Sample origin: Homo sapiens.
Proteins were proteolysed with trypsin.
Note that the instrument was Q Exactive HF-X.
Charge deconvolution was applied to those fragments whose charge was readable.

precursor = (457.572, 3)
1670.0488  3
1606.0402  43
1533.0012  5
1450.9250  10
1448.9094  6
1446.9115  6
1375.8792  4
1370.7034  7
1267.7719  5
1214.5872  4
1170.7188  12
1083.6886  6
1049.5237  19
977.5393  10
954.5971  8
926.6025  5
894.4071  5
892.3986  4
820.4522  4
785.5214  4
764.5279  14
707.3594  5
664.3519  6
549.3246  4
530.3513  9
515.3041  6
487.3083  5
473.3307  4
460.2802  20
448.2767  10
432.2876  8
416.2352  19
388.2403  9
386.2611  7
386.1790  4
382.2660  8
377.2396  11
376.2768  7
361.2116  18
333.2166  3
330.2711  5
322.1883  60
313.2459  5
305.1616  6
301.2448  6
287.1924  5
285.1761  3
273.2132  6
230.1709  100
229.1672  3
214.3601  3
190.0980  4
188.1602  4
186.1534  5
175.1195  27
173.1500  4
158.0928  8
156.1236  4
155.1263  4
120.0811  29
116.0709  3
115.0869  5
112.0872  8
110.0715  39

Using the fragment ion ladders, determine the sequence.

For the precursor at m/z 457.572 in charge state 3+, the neutral mass is 1369.694 Da.

Series: y; read from: C-terminus; start: water plus a proton (19.018):
y1 175.1195: +156.1017 = R
y2 322.1883: +147.0688 = F
y(n) 707.3594: +385.1711 = an unresolved gap
The last y ion falls 663.34 short of MH+, which corresponds to an unresolved gap

b series | from N-terminus | start H+ (1.007):
b1 377.2396: +376.2323 = F with the terminal +229.16
b2 448.2767: +71.0371 = A
b3 549.3246: +101.0479 = T
b4 664.3519: +115.0273 = D
b5 820.4522: +156.1003 = R
b7 1049.5237: +229.0715 = a mass that would fit D + N
Going from the last b ion to the whole peptide (MH+ minus water): 303.17 = a mass that would fit F + R

Reading, N- to C-terminus: (tmt)-FATDR[229.0715 Da]FR (unresolved stretches are given as masses).

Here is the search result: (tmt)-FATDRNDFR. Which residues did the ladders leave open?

The gap of 229.0715 is ND, calculated 229.070.
Whole peptide: calculated 1369.694 Da, measured 1369.694.

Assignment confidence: confident, 99%
Annotation: imm. R-NH3 112.09, imm. F 120.08, y1-NH3 158.09, y1 175.12, tag ion 230.17, y2-NH3 305.16, y2 322.19, b1 377.24, int(DRN) 386.18, b2 448.28, b3 549.32, b4 664.35, y5 707.36, b5 820.45, b7 1049.52, parent 1370.70